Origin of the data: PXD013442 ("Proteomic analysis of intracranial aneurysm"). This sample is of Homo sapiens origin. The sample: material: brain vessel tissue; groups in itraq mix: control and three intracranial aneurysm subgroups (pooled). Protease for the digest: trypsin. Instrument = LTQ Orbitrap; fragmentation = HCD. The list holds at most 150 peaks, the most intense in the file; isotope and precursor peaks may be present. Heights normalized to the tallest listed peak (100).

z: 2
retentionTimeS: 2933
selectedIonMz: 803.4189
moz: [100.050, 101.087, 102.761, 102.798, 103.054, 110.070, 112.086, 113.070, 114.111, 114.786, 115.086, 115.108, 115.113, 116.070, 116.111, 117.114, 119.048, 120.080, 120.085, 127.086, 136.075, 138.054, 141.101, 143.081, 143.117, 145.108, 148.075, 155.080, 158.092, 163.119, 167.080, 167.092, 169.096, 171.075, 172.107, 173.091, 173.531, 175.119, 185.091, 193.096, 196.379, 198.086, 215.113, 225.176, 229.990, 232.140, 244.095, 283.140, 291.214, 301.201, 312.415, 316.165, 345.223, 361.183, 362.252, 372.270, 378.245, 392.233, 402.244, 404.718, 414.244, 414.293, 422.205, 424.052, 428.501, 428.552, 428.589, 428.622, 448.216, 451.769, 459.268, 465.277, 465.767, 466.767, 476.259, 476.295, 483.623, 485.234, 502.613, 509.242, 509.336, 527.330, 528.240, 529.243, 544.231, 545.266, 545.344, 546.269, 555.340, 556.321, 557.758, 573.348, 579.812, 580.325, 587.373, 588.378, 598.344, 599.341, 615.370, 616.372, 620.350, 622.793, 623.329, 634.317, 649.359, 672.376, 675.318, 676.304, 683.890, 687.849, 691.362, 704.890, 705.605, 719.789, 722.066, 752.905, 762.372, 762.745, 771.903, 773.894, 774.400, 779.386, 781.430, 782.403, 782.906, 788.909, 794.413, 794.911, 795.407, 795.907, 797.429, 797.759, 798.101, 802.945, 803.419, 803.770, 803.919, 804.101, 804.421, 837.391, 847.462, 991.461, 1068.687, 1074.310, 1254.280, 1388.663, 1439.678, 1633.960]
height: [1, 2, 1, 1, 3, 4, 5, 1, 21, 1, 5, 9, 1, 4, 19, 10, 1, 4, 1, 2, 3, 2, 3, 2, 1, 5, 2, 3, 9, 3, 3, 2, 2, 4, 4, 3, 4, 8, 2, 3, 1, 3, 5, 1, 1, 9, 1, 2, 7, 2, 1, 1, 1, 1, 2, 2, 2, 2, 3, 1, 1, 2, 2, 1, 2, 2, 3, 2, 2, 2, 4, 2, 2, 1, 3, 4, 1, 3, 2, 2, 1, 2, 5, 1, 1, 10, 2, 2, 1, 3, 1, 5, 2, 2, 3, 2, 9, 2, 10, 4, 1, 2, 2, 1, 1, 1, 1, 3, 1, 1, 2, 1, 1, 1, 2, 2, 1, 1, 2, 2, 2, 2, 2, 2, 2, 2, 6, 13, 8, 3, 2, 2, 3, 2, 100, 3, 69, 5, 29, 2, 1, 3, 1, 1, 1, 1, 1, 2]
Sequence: (+144.10)-LSNRPAFMPSEGR (confidence 0.99)
Mods: an iTRAQ 4-plex tag on the N-terminus | Calculated monoisotopic mass: 1604.8215 Da | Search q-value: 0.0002 | Source protein: Alpha-actinin-1 (ACTN1, P12814) | Organism: Homo sapiens | Stretches of unproven order: L1-S2, P5-A6
Fragment matches:
112.086 immonium R-NH3
114.111 reporter
115.108 reporter
115.113 reporter
116.111 reporter
117.114 reporter
120.080 immonium F
145.108 cleaved tag
158.092 y1-NH3
175.119 y1
215.113 y2-NH3
232.140 y2
316.165 internal-PAF
345.223 b2
361.183 y3
392.233 b6^2+
448.216 y4
459.268 b3
465.767 b7^2+
528.240 y5-NH3
529.243 y5-NH3 M+1
545.266 y5
546.269 y5 M+1
579.812 b9^2+
587.373 a4
588.378 a4 M+1
598.344 b4-NH3
615.370 b4
616.372 b4 M+1
622.793 y11-NH3^2+
623.329 b10^2+
676.304 y6
687.849 b11^2+
794.413 precursor-H2O^2+
794.911 precursor-NH3^2+
795.407 precursor-NH3^2+ M+1
795.907 precursor-NH3^2+ M+2
803.419 precursor^2+
803.919 precursor^2+ M+1
804.421 precursor^2+ M+2
991.461 y9